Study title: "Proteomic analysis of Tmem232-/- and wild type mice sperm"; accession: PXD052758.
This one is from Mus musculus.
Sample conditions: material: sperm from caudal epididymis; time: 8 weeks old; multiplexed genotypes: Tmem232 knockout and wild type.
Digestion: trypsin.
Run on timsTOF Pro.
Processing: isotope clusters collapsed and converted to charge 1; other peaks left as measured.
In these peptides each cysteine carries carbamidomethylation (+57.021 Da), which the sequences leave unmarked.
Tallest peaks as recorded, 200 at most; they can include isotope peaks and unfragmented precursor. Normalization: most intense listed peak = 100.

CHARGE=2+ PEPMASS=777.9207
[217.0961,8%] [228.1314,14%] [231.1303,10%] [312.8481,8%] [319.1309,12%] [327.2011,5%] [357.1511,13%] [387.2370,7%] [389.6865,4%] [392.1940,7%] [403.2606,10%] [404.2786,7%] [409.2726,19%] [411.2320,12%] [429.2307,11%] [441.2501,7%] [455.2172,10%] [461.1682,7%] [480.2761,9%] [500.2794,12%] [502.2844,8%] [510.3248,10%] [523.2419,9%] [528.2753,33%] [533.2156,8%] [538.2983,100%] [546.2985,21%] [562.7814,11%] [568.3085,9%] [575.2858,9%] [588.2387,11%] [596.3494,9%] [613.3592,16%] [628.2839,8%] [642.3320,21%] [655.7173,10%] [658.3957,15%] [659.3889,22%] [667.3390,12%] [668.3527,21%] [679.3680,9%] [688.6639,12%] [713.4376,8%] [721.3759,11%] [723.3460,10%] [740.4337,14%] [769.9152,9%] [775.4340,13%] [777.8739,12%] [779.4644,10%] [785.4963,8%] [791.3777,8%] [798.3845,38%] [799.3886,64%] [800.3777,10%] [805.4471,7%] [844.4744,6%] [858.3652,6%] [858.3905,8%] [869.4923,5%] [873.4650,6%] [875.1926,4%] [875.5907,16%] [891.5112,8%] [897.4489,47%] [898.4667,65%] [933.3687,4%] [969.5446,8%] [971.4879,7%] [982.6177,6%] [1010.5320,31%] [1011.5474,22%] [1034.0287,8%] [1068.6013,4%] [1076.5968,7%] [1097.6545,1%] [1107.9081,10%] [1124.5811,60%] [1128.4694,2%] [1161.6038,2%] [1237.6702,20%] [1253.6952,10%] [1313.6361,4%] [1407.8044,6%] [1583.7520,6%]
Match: FGLLNIVMEPFFK 99%
Modified residues: none; Formula: C77H115N15O17S; Calculated mass: 1553.8316 Da; Precursor mass error: -3.1 ppm; Bonds covered: 8 of 12; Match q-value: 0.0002; Measured neutral mass: 1553.827 Da; Stretches of unproven order: F1-L3, F11-K13
Interpreted peaks:
* 538.2983 = y4
* 1124.5811 = y9
* 897.4489 = y7
* 798.3845 = y6
* 528.2753 = b5-NH3
* 1010.5320 = y8
* 1237.6702 = y10
* 658.3957 = b6
* 740.4337 = b7-NH3
* 667.3390 = y5
* 441.2501 = y3
* 392.1940 = internal PFF
* 327.2011 = internal NIV